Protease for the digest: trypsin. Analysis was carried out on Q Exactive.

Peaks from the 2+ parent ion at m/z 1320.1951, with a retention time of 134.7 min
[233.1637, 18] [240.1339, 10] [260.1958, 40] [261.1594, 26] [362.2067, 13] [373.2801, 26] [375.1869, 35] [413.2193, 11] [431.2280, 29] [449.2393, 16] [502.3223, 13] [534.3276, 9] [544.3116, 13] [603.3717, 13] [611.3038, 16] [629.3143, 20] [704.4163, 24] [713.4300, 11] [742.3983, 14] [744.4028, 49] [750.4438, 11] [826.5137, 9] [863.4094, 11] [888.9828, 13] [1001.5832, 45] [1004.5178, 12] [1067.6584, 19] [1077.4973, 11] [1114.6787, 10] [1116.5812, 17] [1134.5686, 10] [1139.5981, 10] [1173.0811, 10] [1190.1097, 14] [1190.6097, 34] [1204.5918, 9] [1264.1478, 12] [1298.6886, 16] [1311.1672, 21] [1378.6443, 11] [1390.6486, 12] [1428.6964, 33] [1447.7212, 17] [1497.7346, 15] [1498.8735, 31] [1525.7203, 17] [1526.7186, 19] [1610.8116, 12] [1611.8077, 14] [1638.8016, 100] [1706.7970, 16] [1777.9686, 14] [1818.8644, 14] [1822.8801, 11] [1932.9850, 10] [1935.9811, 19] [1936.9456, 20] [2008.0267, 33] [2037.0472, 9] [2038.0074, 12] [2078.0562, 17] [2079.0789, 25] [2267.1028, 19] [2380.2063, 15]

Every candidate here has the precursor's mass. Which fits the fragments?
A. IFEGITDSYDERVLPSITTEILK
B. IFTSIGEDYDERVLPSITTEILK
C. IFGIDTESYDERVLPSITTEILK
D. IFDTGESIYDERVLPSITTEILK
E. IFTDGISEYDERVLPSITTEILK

The peptide is IFTSIGEDYDERVLPSITTEILK (B).

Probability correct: 99%
Explained peaks: {"233.1637": "a2", "260.1958": "y2", "261.1594": "b2", "362.2067": "b3", "373.2801": "y3", "431.2280": "b4-H2O", "449.2393": "b4", "502.3223": "y4", "544.3116": "b5-H2O", "603.3717": "y5", "629.3143": "int. PSITTE", "704.4163": "y6", "863.4094": "b8", "888.9828": "y15^2", "1001.5832": "y9", "1114.6787": "y10", "1139.5981": "y20^2", "1190.1097": "y21^2", "1190.6097": "b21^2", "1311.1672": "parent-H2O^2", "1498.8735": "y13", "1525.7203": "b13", "1526.7186": "b13 iso1", "1610.8116": "a14", "1611.8077": "a14 iso1", "1638.8016": "b14", "1822.8801": "b16", "1935.9811": "b17", "2037.0472": "b18", "2078.0562": "y18", "2267.1028": "b20", "2380.2063": "b21"}